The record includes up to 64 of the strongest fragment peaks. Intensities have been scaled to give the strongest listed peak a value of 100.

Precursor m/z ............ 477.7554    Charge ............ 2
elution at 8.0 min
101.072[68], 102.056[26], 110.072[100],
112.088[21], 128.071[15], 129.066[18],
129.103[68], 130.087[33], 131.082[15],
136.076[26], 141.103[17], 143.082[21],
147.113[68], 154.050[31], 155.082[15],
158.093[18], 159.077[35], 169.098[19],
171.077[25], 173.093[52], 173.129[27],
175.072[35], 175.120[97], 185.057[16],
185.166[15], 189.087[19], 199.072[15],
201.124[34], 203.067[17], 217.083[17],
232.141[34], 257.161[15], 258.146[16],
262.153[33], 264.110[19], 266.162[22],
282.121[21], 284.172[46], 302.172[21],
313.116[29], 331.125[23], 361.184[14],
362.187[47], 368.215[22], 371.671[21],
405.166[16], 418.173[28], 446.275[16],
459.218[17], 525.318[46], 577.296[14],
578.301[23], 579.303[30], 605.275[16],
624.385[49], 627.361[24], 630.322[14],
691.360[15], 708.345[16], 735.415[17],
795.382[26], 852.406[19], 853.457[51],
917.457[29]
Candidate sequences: {"DSQVLQHK": "very high"}
Mods: none
Chemical formula: C40H67N13O14
Precursor mass error: +3.4 ppm
Intensity explained: 36%
Backbone bonds with an ion: 5 of 7
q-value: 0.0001
Protein match: Rapamycin-insensitive companion of mTOR (RICTOR, Q6R327)
Residues: 534-541
Order not shown by the fragments: D1-S2, L5-Q6
Fragment annotation: 101.072 (Imm-Q); 110.072 (Imm-H); 129.103 (y1-H2O); 130.087 (y1-NH3); 147.113 (y1); 175.072 (a2); 185.057 (b2-H2O); 203.067 (b2); 266.162 (y2-H2O); 284.172 (y2); 313.116 (b3-H2O); 331.125 (b3); 368.215 (y6-NH3 2+); 525.318 (y4); 624.385 (y5); 735.415 (y6-NH3)

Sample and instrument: The sample under study is from Homo sapiens. The sample: strain: U-2 OS; material: cells. Digestion of the proteins employed trypsin. MS2 spectra: HCD, acquired on Q Exactive HF.